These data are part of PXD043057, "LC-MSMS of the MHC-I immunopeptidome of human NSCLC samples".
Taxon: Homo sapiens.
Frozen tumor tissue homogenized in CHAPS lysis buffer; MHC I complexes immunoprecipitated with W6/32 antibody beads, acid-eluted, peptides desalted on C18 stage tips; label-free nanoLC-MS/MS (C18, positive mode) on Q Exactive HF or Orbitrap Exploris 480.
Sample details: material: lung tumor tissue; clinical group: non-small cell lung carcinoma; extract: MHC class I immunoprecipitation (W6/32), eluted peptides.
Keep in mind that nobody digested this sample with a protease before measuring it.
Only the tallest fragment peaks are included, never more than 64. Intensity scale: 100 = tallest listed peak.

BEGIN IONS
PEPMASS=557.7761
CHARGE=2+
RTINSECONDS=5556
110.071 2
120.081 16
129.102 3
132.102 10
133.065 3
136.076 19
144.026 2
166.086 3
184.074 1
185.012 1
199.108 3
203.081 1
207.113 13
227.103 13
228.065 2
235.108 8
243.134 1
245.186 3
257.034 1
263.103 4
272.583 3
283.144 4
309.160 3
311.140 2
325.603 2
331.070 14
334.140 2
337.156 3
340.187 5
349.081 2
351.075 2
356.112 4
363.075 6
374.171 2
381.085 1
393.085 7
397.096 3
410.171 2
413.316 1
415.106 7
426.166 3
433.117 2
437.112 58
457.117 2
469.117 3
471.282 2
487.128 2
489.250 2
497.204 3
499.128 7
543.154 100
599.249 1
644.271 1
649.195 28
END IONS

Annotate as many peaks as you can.
mz,ion
132.102,y1+ +L
245.186,y2+ +L
471.282,y4+ +PE
235.108,b2+ +AY
497.204,b4+ +FD
644.271,b5+ +F
207.113,a2+
120.081,Imm-F
136.076,Imm-Y

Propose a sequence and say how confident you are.
AYFDFPELL
Confidence: very high, 99%

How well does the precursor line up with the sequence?
The theoretical m/z is 557.7764, which gives an error of -0.6 ppm.

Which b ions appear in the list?
b2, b4 and b5.

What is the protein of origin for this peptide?
Probable ATP-dependent RNA helicase DDX60-like (DDX60L, Q5H9U9), residues 93 to 101.